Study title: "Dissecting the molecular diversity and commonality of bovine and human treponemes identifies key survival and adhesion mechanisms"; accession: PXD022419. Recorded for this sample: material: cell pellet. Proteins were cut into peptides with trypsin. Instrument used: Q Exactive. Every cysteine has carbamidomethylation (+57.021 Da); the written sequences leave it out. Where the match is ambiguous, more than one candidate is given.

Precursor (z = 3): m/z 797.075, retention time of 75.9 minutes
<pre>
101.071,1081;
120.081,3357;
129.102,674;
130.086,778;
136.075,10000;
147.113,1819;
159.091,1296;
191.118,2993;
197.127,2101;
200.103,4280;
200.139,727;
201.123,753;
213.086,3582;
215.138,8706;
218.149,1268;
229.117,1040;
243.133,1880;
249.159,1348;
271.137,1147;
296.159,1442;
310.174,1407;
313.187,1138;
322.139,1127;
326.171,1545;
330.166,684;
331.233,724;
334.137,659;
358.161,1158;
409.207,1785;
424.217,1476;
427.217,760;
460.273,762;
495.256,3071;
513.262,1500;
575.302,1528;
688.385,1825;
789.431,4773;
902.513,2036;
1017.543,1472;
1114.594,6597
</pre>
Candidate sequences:
* EIAQAVSAYIDNPDITIDELAK, 0.99
Mods: none
Monoisotopic mass: 2388.2060 Da
Matched intensity: 83%
Bond coverage: 12 of 21
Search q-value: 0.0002
Annotation: 101.07 [imm Q], 129.10 [y1-H2O], 130.09 [y1-NH3], 136.08 [imm Y], 147.11 [y1], 200.10 [int AQ], 200.14 [y2-H2O], 201.12 [y2-NH3], 213.09 [int PD], 215.14 [a2], 218.15 [y2], 229.12 [int ID], 243.13 [b2], 271.14 [int AQA], 296.16 [b3-H2O], 313.19 [int IAQ], 322.14 [int SAY], 326.17 [int PDI], 330.17 [int DIT], 331.23 [y3], 358.16 [int IDE], 424.22 [b4-H2O], 427.22 [int PDIT], 460.27 [y4], 495.26 [b5-H2O], 513.26 [b5], 575.30 [y5], 688.39 [y6], 789.43 [y7], 902.51 [y8], 1017.54 [y9], 1114.59 [y10]